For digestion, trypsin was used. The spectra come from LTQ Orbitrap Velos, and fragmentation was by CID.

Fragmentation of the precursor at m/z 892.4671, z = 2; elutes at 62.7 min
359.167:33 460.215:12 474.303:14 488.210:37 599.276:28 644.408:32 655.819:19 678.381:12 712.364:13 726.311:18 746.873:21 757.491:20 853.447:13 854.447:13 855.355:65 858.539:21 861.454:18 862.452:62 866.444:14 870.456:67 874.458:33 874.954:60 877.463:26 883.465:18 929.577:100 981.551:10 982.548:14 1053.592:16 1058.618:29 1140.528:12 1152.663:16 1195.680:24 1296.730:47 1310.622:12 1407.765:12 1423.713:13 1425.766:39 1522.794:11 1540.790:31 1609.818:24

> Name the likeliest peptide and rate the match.
SRN(deam)ETHEATIGILSVR, 0.99

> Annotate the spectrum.
359.167: b3 | 460.215: a4 | 474.303: y4 | 488.210: b4 | 599.276: b11(2+) | 644.408: y6 | 655.819: b12(2+) | 712.364: b13(2+) | 726.311: b6 | 746.873: b14-18(2+) | 757.491: y7 | 855.355: b7 | 858.539: y8 | 883.465: p-18(2+) | 929.577: y9 | 1058.618: y10 | 1140.528: b10 | 1195.680: y11 | 1296.730: y12 | 1310.622: b12 | 1407.765: y13-18 | 1423.713: b13 | 1425.766: y13 | 1522.794: y14-18 | 1540.790: y14 | 1609.818: b15

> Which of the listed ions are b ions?
b3, b4, b6, b7, b10, b11, b12, b13 and b15.

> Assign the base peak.
The ion observed at m/z 929.577 is y9. It represents the last 9 residues (ATIGILSVR), charge 1+.